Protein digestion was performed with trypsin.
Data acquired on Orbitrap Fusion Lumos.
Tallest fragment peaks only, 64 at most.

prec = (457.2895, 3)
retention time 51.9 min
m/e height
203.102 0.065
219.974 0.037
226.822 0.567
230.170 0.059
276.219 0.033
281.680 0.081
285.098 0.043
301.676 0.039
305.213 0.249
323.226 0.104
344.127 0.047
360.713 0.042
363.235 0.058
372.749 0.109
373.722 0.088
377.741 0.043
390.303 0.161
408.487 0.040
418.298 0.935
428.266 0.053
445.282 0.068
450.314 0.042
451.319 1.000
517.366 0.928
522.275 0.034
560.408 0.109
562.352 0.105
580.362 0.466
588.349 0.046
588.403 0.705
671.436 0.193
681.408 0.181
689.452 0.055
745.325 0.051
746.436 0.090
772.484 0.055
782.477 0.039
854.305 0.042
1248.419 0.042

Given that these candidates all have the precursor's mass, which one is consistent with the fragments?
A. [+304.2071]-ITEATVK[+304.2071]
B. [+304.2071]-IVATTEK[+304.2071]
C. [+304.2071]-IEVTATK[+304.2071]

Answer B: [+304.2071]-IVATTEK[+304.2071].

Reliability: high
Peak annotations: 203.102 -> int. TT; 281.680 -> y2-H2O++; 305.213 -> tag ion; 390.303 -> a1; 418.298 -> b1; 451.319 -> y1; 517.366 -> b2; 560.408 -> a3; 562.352 -> y2-H2O; 580.362 -> y2; 588.403 -> b3; 671.436 -> b4-H2O; 681.408 -> y3; 689.452 -> b4; 772.484 -> b5-H2O